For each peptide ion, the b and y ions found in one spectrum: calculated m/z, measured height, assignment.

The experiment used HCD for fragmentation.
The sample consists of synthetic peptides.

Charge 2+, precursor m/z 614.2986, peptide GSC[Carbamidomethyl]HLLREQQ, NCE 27
- [147.076,295] y1
- [275.135,86] y2
- [305.091,24] b3
- [404.178,28] y3
- [442.150,351] b4
- [462.257,578] y7^2+
- [477.235,101] b8^2+
- [541.264,999] b9^2+
- [542.272,476] y8^2+
- [555.234,574] b5
- [560.279,493] y4
- [585.788,94] y9^2+
- [668.318,294] b6
- [673.363,867] y5
- [786.447,660] y6
- [824.420,133] b7
- [923.506,352] y7
- [953.462,164] b8
- [1081.521,205] b9

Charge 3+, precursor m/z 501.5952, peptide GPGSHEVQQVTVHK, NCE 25
- [147.113,284] y1
- [155.081,175] b2
- [284.172,231] y2
- [332.656,201] b7^2+
- [396.685,535] b8^2+
- [460.715,778] b9^2+
- [484.288,999] y4
- [583.356,754] y5
- [602.825,246] y10^2+
- [646.341,356] y11^2+
- [664.305,175] b7
- [674.852,913] y12^2+
- [711.415,409] y6
- [792.363,379] b8
- [920.422,253] b9

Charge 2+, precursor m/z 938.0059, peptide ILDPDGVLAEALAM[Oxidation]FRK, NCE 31
- [147.113,506] y1
- [227.175,322] b2
- [303.214,59] y2
- [342.202,293] b3
- [450.282,90] y3
- [583.324,89] y10^2+
- [611.304,147] b6
- [632.858,37] y11^2+
- [661.368,177] y12^2+
- [668.355,590] y5
- [710.372,415] b7
- [767.408,999] y14^2+
- [781.439,308] y6
- [823.456,86] b8
- [824.922,224] y15^2+
- [852.476,368] y7
- [881.464,86] y16^2+
- [981.519,485] y8
- [1023.536,56] b10
- [1052.556,767] y9
- [1165.640,749] y10
- [1264.708,76] y11
- [1321.730,177] y12
- [1436.757,70] y13
- [1533.809,253] y14
- [1648.836,108] y15

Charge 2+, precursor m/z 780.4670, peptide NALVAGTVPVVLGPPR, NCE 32
- [175.119,11] y1
- [186.087,297] b2
- [299.171,999] b3
- [369.224,56] y3
- [398.240,238] b4
- [417.763,15] y8^2+
- [426.246,120] y4
- [467.298,4] y9^2+
- [469.277,59] b5
- [526.298,19] b6
- [539.330,60] y5
- [627.346,27] b7
- [638.398,36] y6
- [726.414,9] b8
- [737.467,13] y7
- [834.520,974] y8
- [933.588,178] y9
- [1034.636,156] y10
- [1091.657,625] y11
- [1162.694,877] y12
- [1261.763,363] y13
- [1374.847,24] y14

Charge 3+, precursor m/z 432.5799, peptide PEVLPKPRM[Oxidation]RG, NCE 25
- [227.103,274] b2
- [326.171,91] b3
- [429.242,230] y7^2+
- [439.255,28] b4
- [485.784,235] y8^2+
- [535.319,999] y9^2+
- [599.840,784] y10^2+

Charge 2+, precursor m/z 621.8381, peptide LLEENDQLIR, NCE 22
- [175.119,266] y1
- [227.175,638] b2
- [288.203,148] y2
- [356.218,168] b3
- [379.711,13] y6^2+
- [401.287,105] y3
- [485.261,74] b4
- [508.754,289] y8^2+
- [529.346,88] y4
- [565.296,230] y9^2+
- [599.304,43] b5
- [644.373,107] y5
- [714.330,33] b6
- [758.416,239] y6
- [842.389,29] b7
- [887.458,367] y7
- [955.473,49] b8
- [1016.501,999] y8
- [1068.557,58] b9
- [1129.585,77] y9

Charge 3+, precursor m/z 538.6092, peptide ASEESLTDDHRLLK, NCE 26
- [147.113,36] y1
- [159.076,289] b2
- [187.144,34] y3^2+
- [260.197,17] y2
- [288.119,39] b3
- [333.724,73] y5^2+
- [391.238,30] y6^2+
- [417.162,27] b4
- [448.751,31] y7^2+
- [499.275,143] y8^2+
- [555.817,145] y9^2+
- [599.333,569] y10^2+
- [663.854,698] y11^2+
- [666.441,49] y5
- [728.376,999] y12^2+
- [734.357,20] b13^2+
- [771.892,548] y13^2+
- [997.543,23] y8

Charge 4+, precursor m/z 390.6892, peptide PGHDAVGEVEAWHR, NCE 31
- [146.574,68] b3^2+
- [155.081,30] b2
- [156.593,50] y2^2+
- [175.119,507] y1
- [204.087,556] b4^2+
- [239.606,344] b5^2+
- [249.632,60] y3^2+
- [285.151,96] y4^2+
- [289.140,29] b6^2+
- [292.140,246] b3
- [312.178,564] y2
- [317.651,35] b7^2+
- [349.672,72] y5^2+
- [382.172,161] b8^2+
- [385.196,7] y10^3+
- [399.206,169] y6^2+
- [407.167,722] b4
- [431.706,33] b9^2+
- [463.728,8] y7^2+
- [478.204,855] b5
- [488.232,5] y13^3+
- [492.238,137] y8^2+
- [496.228,29] b10^2+
- [498.257,653] y3
- [541.773,13] y9^2+
- [569.294,999] y4
- [577.273,100] b6
- [634.294,119] b7
- [698.337,859] y5
- [763.337,273] b8
- [797.405,340] y6
- [862.405,40] b9
- [926.448,18] y7
- [983.469,88] y8
- [991.448,6] b10

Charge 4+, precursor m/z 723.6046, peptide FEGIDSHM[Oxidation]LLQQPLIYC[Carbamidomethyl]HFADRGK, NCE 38
- [147.113,442] y1
- [159.092,515] y4^3+
- [204.134,116] y2
- [277.118,778] b2
- [334.140,389] b3
- [360.235,455] y3
- [415.717,208] y7^2+
- [475.262,182] y4
- [495.732,216] y8^2+
- [546.299,447] y5
- [577.264,347] y9^2+
- [633.806,315] y10^2+
- [690.348,317] y11^2+
- [693.368,604] y6
- [738.874,674] y12^2+
- [813.403,153] b14^2+
- [830.427,550] y7
- [872.433,347] y22^3+
- [915.448,412] y23^3+
- [990.457,468] y8
- [1153.521,999] y9
- [1266.588,417] b21^2+
- [1266.605,417] y10
- [1476.742,488] y12

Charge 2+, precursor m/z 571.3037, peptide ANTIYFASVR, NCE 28
- [175.119,39] y1
- [186.087,168] b2
- [274.187,15] y2
- [287.135,253] b3
- [361.219,57] y3
- [371.698,20] y6^2+
- [400.219,35] b4
- [428.240,6] y7^2+
- [432.257,119] y4
- [563.282,12] b5
- [579.325,318] y5
- [742.388,999] y6
- [855.472,231] y7
- [956.520,181] y8